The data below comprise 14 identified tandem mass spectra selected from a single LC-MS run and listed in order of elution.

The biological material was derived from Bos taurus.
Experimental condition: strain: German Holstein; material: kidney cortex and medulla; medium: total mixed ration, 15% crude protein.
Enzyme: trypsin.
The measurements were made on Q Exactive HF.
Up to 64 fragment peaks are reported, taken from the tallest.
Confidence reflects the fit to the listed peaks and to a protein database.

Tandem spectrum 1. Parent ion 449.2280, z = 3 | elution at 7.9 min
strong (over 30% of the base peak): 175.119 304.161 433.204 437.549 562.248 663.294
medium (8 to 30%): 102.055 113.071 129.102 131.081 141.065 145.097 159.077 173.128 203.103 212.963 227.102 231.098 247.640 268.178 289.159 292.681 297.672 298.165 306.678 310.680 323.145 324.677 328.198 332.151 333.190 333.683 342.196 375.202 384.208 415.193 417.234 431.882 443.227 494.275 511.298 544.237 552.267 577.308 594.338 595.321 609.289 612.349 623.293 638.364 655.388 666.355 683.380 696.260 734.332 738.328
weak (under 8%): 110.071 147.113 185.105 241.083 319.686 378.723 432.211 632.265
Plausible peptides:
1) KRPETATEEER (0.99)
Fragment ions: 663.294 y5+; 433.204 y3+; 562.248 y4+; 304.161 y2+; 175.119 y1+; 443.227 prec-H2O+++; 683.380 b6+; 734.332 y6+; 333.683 b6-NH3++; 595.321 b5-NH3+; 298.165 b5-NH3++; 666.355 b6-NH3+; 268.178 b2-NH3+; 102.055 E immonium; 544.237 y4-H2O+; 332.151 y5++; 594.338 b5-H2O+; 333.190 b6-H2O++; 247.640 b4-NH3++; 231.098 internal ET; 297.672 b5-H2O++; 203.103 internal ET-CO; 342.196 b6++; 494.275 b4-NH3+; 655.388 a6+; 227.102 internal PE; 323.145 y5-H2O++; 306.678 b5++; 511.298 b4+; 384.208 b7-NH3++; 415.193 y3-H2O+; 609.289 y10++; 612.349 b5+

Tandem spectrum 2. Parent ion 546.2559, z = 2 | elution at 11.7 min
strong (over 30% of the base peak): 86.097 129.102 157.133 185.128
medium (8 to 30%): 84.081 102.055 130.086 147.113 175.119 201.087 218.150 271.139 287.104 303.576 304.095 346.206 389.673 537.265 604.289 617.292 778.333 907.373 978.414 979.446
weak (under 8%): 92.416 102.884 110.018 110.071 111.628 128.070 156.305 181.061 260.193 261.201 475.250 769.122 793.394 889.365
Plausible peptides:
1) LAEC[Propionamide]EEQAK (0.99)
Fragment ions: 86.097 L/I immonium; 157.133 a2+; 185.128 b2+; 129.102 y1-H2O+; 778.333 y6+; 147.113 y1+; 907.373 y7+; 604.289 y5+; 978.414 y8+; 84.081 K-NH3 immonium; 130.086 y1-NH3+; 389.673 y6++; 102.055 E immonium; 218.150 y2+; 201.087 internal AE; 346.206 y3+; 304.095 internal EC[Propionamide]; 475.250 y4+; 889.365 y7-H2O+

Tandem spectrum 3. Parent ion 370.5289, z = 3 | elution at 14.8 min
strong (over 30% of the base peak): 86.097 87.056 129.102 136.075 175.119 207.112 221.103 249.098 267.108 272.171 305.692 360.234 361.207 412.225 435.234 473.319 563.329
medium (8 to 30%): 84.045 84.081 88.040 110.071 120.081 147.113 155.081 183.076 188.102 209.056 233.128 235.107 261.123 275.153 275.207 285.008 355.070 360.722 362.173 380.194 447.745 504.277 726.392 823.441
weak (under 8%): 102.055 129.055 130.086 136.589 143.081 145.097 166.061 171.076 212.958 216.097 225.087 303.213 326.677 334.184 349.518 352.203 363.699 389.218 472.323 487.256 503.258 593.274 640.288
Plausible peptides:
1) NTAPYKYPR (0.99)
Fragment ions: 412.225 y6++; 175.119 y1+; 272.171 y2+; 136.075 Y immonium; 87.056 a1+; 435.234 y3+; 563.329 y4+; 84.081 K-NH3 immonium; 726.392 y5+; 447.745 y7++; 823.441 y6+; 275.153 y6+++; 188.102 a2+; 216.097 b2+; 363.699 y5++; 389.218 internal PYK; 136.589 y2++

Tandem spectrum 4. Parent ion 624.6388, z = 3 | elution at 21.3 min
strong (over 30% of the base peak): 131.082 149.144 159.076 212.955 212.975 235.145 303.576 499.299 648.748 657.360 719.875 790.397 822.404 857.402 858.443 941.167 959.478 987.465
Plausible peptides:
1) TGAGM[Oxidation]ITQHTSNASPINR (0.90)
Fragment ions: 159.076 b2+; 499.299 y4+; 719.875 y13++; 131.082 a2+; 858.443 y8+

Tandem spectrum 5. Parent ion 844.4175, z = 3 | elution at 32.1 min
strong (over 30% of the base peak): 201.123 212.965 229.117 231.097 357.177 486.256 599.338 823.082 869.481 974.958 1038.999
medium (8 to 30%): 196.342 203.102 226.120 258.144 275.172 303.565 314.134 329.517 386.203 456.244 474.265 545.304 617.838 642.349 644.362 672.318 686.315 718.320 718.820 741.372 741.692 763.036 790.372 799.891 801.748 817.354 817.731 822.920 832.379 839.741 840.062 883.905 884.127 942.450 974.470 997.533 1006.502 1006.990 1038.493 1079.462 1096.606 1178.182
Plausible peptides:
1) VEQVKFDAM[Oxidation]SM[Oxidation]HVQPQVAAQQK (0.99)
Fragment ions: 869.481 y8+; 357.177 b3+; 823.082 prec-CH4SO+++; 229.117 b2+; 1038.999 y18++ iso1; 201.123 a2+; 942.450 y17-CH4SO++; 456.244 b4+; 997.533 y9+; 1096.606 y10+; 974.470 y17++; 275.172 y2+; 386.203 y3-NH3+; 545.304 y5+; 258.144 y2-NH3+; 718.820 b12++ iso1; 1006.502 y18-CH4SO++; 644.362 y6+; 1038.493 y18++; 718.320 b12++; 474.265 y4+

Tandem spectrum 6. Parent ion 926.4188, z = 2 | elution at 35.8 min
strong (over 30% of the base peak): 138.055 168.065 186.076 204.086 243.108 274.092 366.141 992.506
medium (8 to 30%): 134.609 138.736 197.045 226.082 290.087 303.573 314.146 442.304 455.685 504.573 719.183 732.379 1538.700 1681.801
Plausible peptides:
1) NQASSEENPYGSVDLNK (0.90)
Fragment ions: 992.506 y9+; 243.108 b2+; 226.082 b2-NH3+; 1538.700 y14+; 314.146 b3+

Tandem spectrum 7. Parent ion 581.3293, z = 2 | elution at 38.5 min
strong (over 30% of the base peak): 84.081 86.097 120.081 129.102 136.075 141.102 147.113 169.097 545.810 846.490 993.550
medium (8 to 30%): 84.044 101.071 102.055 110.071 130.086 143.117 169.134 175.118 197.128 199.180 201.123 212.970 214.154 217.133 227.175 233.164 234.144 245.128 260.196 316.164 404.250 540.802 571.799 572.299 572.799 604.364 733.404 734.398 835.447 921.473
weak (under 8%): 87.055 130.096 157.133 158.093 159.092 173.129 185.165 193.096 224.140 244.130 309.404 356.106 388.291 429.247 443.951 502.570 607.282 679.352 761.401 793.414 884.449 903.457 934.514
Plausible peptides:
1) APFLETDKLK (0.99)
Fragment ions: 86.097 L/I immonium; 129.102 y1-H2O+; 545.810 y9++; 120.081 F immonium; 141.102 a2+; 169.097 b2+; 147.113 y1+; 846.490 y7+; 993.550 y8+; 84.081 K-NH3 immonium; 733.404 y6+; 130.086 y1-NH3+; 245.128 internal PF; 316.164 b3+; 217.133 internal PF-CO; 84.044 E-H2O immonium; 102.055 E immonium; 604.364 y5+; 260.196 y2+; 388.291 y3+; 884.449 b8-H2O+; 429.247 b4+; 244.130 internal DK

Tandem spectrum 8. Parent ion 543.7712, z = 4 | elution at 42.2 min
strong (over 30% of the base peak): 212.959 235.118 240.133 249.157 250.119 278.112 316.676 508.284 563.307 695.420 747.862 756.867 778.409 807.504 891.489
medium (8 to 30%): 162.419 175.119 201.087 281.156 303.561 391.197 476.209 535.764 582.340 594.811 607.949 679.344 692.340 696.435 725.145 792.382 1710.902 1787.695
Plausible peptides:
1) AM[Oxidation]KELAEEEPHLVEQFQK (0.90)
Fragment ions: 563.307 y9++; 891.489 y7+; 747.862 y12-H2O++; 778.409 y6+; 756.867 y12++; 476.209 b4+; 679.344 y5+; 792.382 y13++; 692.340 y11++

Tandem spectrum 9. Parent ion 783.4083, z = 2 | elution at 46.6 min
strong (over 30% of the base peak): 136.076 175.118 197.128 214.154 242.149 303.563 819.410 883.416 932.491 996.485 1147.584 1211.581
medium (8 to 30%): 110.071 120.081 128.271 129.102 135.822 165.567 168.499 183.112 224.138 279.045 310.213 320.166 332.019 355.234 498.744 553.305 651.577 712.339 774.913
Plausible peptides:
1) QLISQIGNAM[Oxidation]GYVR (0.90)
Fragment ions: 883.416 y8+; 242.149 b2+; 819.410 y8-CH4SO+; 214.154 a2+; 1211.581 y11+; 996.485 y9+; 136.076 Y immonium; 175.118 y1+; 1147.584 y11-CH4SO+; 932.491 y9-CH4SO+; 224.138 b2-H2O+; 355.234 b3+; 712.339 y6+; 553.305 b5-NH3+; 498.744 y9++

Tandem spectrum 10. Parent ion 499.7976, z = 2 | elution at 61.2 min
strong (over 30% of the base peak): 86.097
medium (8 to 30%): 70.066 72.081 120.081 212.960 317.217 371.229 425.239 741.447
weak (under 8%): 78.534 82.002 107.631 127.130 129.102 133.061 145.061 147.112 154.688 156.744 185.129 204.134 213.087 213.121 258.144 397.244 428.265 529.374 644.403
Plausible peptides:
1) SGLPDLVLGK (0.99)
Fragment ions: 86.097 L/I immonium; 741.447 y7+; 371.229 y7++; 70.066 P immonium; 72.081 V immonium; 317.217 y3+; 425.239 internal PDLV; 129.102 y1-H2O+; 213.087 internal PD; 529.374 y5+; 204.134 y2+; 147.112 y1+; 644.403 y6+; 258.144 b3+; 145.061 b2+

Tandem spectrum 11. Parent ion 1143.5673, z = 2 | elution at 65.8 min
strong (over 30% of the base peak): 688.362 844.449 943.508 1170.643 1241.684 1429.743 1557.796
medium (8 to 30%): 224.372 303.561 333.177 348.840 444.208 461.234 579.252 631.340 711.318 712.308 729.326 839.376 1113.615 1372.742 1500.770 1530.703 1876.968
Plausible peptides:
1) GGWGSGNLGAGMAGGLVGVGGIQGEK (0.99)
Fragment ions: 844.449 y9+; 688.362 y7+; 1557.796 y18+; 1170.643 y13+; 1429.743 y16+; 1241.684 y14+; 943.508 y10+; 1113.615 y12+; 1500.770 y17+; 712.308 b8-NH3+; 461.234 y4+; 1372.742 y15+; 839.376 b10-H2O+; 729.326 b8+; 333.177 y3+; 711.318 b8-H2O+; 444.208 y4-NH3+; 631.340 y6+

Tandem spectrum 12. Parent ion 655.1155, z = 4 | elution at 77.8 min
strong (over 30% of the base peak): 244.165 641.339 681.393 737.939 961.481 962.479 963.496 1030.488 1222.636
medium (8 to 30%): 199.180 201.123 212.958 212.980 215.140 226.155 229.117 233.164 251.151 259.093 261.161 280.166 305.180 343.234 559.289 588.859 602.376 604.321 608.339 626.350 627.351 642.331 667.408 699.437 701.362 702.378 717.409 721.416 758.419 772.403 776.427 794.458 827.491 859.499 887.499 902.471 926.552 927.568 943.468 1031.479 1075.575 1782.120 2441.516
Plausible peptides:
1) AVLGM[Oxidation]AAAAEELLGQHLVQGVISVPK (0.90)
Fragment ions: 244.165 y2+; 737.939 y14++; 681.393 y13++; 1030.488 b11+; 926.552 y9+; 827.491 y8+; 226.155 y2-H2O+; 588.859 y11++; 699.437 y7+; 701.362 b8+; 772.403 b9+; 343.234 y3+; 559.289 b6+
Another precursor seems to contribute: EKAPSIIFIDELDAIGTK, 3+, precursor 654.03. Ions: 305.180 y3+; 626.350 b6+; 717.409 y7+; 961.481 y9+

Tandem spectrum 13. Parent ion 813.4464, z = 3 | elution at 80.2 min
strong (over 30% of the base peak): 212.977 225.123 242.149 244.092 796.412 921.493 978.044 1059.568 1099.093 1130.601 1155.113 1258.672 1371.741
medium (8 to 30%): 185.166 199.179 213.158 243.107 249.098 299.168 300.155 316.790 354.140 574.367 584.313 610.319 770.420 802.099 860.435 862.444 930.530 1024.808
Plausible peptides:
1) LQGGQIEEVILQAENELSLARK (0.90)
Fragment ions: 1099.093 y20++; 242.149 b2+; 1130.601 y10+; 1258.672 y11+; 1371.741 y12+; 1059.568 y9+; 921.493 y16++; 978.044 y17++; 225.123 b2-NH3+; 244.092 internal EN; 930.530 y8+; 574.367 y5+; 243.107 internal QGG; 213.158 internal VI; 299.168 b3+

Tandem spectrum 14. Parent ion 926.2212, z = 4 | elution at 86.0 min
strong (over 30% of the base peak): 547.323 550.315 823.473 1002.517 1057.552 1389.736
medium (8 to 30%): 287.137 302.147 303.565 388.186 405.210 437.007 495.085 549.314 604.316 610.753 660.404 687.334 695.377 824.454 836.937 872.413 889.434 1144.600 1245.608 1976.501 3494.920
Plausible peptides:
1) QYLAQEGVIDQISNIIVGADADPFSSFYLPGFVK (0.90)
Fragment ions: 547.323 y5+; 823.473 y7+; 1002.517 b9+; 1057.552 y9+; 1144.600 y10+; 660.404 y6+; 1245.608 b11+; 889.434 b8+; 604.316 b5+; 388.186 b3-NH3+; 872.413 b8-NH3+; 405.210 b3+; 302.147 internal PGF